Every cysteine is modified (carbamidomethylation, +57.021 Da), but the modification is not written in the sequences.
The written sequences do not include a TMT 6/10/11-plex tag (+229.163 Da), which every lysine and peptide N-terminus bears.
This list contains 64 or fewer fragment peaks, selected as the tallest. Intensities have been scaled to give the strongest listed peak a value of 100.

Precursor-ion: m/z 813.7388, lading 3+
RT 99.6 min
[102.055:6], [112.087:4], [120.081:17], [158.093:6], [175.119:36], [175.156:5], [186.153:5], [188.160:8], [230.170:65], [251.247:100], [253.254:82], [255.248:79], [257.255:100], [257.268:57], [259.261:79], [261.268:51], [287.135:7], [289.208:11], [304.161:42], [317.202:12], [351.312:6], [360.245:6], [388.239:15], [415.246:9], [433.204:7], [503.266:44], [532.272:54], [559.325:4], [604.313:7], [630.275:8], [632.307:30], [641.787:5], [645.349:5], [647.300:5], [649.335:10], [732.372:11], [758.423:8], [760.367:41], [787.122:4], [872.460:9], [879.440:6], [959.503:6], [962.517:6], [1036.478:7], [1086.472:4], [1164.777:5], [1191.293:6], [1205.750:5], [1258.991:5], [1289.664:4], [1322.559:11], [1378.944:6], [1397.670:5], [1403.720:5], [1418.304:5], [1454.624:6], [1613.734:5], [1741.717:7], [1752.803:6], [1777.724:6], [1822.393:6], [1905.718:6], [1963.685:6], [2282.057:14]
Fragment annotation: {"102.06": "Imm-E", "112.09": "Imm-R-NH3", "120.08": "Imm-F", "158.09": "y1-NH3+", "175.12": "y1+", "230.17": "whole tag", "287.14": "y2-NH3+", "289.21": "a1+", "304.16": "y2+", "317.20": "b1+", "360.25": "a2+", "388.24": "b2+", "433.20": "y3+", "503.27": "b3+", "532.27": "y4+", "559.33": "y7++", "604.31": "a4+", "630.28": "y5-NH3+", "632.31": "b4+", "645.35": "y9++", "647.30": "y5+", "732.37": "a5+", "760.37": "b5+", "1036.48": "b7+", "1322.56": "b10+", "1403.72": "y10+"}
Candidate sequences: {"SADEQFENGDKLDVEER": "99%"}
Mods: only the fixed ones | Explained intensity: 39% | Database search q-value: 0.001 | Observed mass: 2438.195 Da | Residues whose order the peaks leave open: F6-E7, G9-D10, K11-L12

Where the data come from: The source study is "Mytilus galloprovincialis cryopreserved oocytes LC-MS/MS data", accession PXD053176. Species of origin: Mytilus galloprovincialis. Conditions of this sample: material: oocytes; multiplexed conditions: seawater control, DMSO 1.5 M, ethylene glycol 1.5 M, each cryoprotectant with flash freezing or monitored slow freezing; fraction: 1. Digestion enzyme: trypsin. The instrument used was LTQ Orbitrap Elite.